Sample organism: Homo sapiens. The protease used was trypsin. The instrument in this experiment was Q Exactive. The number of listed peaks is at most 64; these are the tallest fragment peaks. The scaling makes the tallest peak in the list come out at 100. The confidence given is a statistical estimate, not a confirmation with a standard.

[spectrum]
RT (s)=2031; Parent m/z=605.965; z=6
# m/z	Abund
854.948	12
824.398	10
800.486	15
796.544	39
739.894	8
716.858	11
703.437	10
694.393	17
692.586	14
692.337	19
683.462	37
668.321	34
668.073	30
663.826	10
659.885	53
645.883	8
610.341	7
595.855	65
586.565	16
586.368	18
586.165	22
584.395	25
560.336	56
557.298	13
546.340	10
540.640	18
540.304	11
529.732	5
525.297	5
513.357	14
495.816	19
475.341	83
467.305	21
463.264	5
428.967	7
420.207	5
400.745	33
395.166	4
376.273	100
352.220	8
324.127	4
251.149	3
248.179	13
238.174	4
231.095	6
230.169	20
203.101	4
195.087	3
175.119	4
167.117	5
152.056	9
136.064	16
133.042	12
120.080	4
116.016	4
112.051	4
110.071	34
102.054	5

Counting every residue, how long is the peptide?
Residue count: 28.

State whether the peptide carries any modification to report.
Yes, specifically a TMT 6/10/11-plex tag on the N-terminus, carbamidomethylation on C12, oxidation on M17, phosphorylation on S23 and a TMT 6/10/11-plex tag on K28.

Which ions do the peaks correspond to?
376.27: y1
475.34: y2
595.86: b10^2+
560.34: b9^2+
659.89: b11^2+
796.54: b6
683.46: b5
110.07: imm H
400.75: y5^2+
584.40: b4
467.31: b7^2+
230.17: cleaved tag
495.82: b8^2+
800.49: y5
513.36: b3
854.95: b14^2+
133.04: imm C(cam)
703.44: y4
739.89: b12^2+
352.22: y4^2+
610.34: y9-98^2+
231.10: int TE
102.05: imm E
238.17: y2^2+
395.17: int HGEA
203.10: int TE-28
324.13: int HGE
195.09: int HG
251.15: int IH

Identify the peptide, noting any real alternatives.
[TMT6plex]-LGLAVIHGEAQC[Carbamidomethyl]TELDM[Oxidation]DDGRHS[Phospho]PPMVK[TMT6plex] (98%)

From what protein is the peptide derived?
Phosphoribosyl pyrophosphate synthase-associated protein 1 (PRPSAP1, Q14558), residues 193 to 220.

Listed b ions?
b3, b4, b5, b6, b7, b8, b9, b10, b11, b12 and b14.